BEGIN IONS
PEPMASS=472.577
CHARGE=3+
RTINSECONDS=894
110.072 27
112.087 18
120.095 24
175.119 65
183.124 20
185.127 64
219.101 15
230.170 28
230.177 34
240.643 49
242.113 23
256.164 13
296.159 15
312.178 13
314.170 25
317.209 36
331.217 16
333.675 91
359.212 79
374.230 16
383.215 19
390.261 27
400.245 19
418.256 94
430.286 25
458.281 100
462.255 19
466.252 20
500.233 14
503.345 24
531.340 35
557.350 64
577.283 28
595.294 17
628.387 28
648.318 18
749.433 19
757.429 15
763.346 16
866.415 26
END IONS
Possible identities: {"(+229.16)-EVVAEEM(+15.99)AHR": 0.99}
Modifications: a TMT 6/10/11-plex tag on the N-terminus and oxidation on M7
Molecular formula: C56[13C]4H99N16[15N]O20S
Explained intensity: 41%
Cleavages seen: 8 of 9
Protein match: Formin-binding protein 1-like (FNBP1L, Q5T0N5)
Residues: 87-96
Organism: Homo sapiens
Precursor neutral mass: 1414.709 Da
Residues whose order the peaks leave open: E6-M7
Fragment ions: 110.072 = imm H | 112.087 = imm R-NH3 | 175.119 = y1 | 230.170 = intact tag | 312.178 = y2 | 331.217 = a1 | 359.212 = b1 | 383.215 = y3 | 430.286 = a2 | 458.281 = b2 | 466.252 = y4-CH4SO | 557.350 = b3 | 595.294 = y5-CH4SO | 628.387 = b4 | 757.429 = b5

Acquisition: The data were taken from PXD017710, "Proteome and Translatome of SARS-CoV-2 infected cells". The sample comes from Homo sapiens. Experimental condition: run type: fraction series; material: cells; fraction: 1. The proteins were cleaved with trypsin. Setup: Q Exactive HF, HCD.